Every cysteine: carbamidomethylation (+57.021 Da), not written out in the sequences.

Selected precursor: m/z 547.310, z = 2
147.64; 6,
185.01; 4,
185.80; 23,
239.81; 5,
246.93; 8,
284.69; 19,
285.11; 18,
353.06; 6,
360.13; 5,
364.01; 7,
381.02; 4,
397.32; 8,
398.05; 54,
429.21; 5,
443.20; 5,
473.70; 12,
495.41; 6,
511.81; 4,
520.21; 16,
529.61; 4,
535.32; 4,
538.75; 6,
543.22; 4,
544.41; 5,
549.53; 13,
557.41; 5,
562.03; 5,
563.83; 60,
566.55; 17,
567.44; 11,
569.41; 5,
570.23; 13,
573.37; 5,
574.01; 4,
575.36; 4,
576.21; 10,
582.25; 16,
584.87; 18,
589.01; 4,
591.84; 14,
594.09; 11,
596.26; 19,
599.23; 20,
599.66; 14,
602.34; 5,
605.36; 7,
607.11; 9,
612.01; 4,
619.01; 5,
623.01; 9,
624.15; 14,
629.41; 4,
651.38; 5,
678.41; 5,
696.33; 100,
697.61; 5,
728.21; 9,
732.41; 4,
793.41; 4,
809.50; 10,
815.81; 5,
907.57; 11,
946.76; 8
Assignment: ANVLPRPVVE
Chance of being right: 99%
Calculated mass: 1092.6291 Da
Matched intensity: 39%
Cleavages seen: 8 of 9
Protein match: Methylenetetrahydrofolate reductase (metF1, K0NCN9)
Residues: 302-311
Protein's organism: Desulfobacula toluolica
Measured neutral mass: 1092.605 Da
Order not shown by the fragments: P7-V8
Marked peaks: 696.33: y6, 398.05: b4, 185.80: b2, 599.23: y5, 285.11: b3, 582.25: y5-NH3, 473.70: b9 2+, 809.50: y7, 246.93: y2, 443.20: y4, 678.41: y6-H2O, 651.38: b6, 511.81: y9 2+, 381.02: b4-NH3

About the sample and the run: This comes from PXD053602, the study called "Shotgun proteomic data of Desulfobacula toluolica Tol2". Species sampled: Desulfobacula toluolica Tol2. The sample: strain: Tol2; material: cells. Enzyme used for proteolysis: trypsin. Instrument used: Bruker Daltonics amaZon series. MS2 resolution: low (0.5 m/z tolerance).